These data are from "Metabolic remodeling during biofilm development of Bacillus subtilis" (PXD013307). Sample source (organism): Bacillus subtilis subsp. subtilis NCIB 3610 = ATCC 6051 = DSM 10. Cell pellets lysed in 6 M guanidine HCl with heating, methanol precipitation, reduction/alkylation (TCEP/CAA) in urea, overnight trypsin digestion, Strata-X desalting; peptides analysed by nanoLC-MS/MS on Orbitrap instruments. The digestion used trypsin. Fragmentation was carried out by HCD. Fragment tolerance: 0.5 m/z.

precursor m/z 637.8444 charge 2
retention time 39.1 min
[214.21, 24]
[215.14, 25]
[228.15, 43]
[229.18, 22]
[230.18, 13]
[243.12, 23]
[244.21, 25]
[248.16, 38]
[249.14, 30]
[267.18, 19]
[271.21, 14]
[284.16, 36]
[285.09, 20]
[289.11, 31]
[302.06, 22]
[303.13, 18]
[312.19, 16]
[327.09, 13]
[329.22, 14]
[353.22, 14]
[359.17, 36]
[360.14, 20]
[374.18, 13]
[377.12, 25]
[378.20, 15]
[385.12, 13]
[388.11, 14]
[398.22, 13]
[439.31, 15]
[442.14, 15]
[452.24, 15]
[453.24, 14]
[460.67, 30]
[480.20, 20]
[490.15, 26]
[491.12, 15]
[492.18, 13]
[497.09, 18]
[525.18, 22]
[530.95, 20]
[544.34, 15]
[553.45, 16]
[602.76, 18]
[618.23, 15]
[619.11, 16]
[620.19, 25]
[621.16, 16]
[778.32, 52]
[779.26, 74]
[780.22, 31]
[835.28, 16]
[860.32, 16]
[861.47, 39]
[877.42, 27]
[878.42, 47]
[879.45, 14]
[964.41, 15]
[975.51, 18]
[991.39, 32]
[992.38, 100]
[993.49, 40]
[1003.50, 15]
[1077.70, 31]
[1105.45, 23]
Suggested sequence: GLINVC(+57.02)QIETK
Match confidence: very high, 99%
Not ruled out: none close
Elemental formula: C54H95N15O18S
Bonds covered: 7 of 10
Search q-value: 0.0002
Species: Bacillus subtilis
Neutral mass: 1273.674 Da
What each peak is: y2 +TK (248.16), y3 +E (377.12), y4 +I (490.15), y5 +Q (618.23), y6 +C(+57.02) (778.32), y7 +V (877.42), y7 2+ (439.31), y8 +N (991.39), b3 +GLI (284.16), b4 +N (398.22), y3-H2O (359.17), y7-NH3 (860.32), b5-NH3 (480.20)